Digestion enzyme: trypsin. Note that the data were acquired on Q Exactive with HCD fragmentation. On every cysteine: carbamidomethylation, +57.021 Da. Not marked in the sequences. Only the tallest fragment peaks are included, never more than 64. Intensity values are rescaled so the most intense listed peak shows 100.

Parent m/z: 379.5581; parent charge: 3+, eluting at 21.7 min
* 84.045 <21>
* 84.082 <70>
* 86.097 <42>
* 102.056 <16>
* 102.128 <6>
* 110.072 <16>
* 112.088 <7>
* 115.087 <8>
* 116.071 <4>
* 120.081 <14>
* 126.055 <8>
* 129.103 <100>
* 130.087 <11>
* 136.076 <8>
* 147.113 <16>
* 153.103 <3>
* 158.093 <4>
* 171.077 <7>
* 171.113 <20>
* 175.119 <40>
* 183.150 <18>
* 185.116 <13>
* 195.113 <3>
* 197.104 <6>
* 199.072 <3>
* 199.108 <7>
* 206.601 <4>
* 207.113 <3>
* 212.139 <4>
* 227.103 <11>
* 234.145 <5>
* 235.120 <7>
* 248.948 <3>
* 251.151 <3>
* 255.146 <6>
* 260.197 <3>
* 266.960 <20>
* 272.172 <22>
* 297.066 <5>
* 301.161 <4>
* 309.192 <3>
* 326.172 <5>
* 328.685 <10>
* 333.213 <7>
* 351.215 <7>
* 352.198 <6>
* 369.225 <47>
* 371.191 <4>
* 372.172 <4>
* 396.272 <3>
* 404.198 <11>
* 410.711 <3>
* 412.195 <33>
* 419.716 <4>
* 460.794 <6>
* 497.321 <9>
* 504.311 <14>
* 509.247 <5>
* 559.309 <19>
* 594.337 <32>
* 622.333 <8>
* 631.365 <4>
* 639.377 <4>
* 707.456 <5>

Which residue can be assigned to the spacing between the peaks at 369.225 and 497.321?
The match is lysine (K): gap 128.096, residue mass 128.095.

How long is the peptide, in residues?
Its length is 10 residues.

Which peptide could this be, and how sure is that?
ESGRPIKPPR, probability 99%

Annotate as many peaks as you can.
Imm-E-H2O 84.05 | Imm-K-NH3 84.08 | Imm-L/I 86.10 | a1 102.06 | Imm-R-NH3 112.09 | y1-NH3 158.09 | y1 175.12 | y3^2+ 185.12 | b2-H2O 199.07 | b4-H2O^2+ 206.60 | y2-NH3 255.15 | y2 272.17 | int(SGR) 301.16 | y3-H2O 351.22 | y3-NH3 352.20 | y3 369.23 | b4-H2O 412.20 | y8^2+ 460.79 | y4 497.32 | y9^2+ 504.31 | b5-H2O 509.25 | b6-H2O 622.33 | y6 707.46

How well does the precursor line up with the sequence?
Calc. m/z 379.5560, error +5.5 ppm.

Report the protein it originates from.
Bromodomain-containing protein 2 (BRD2, P25440), residues 319 to 328.

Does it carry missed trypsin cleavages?
The peptide contains none.

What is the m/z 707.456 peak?
The peak at m/z 707.456 is assigned to y6, which represents the last 6 residues (PIKPPR), charge 1+.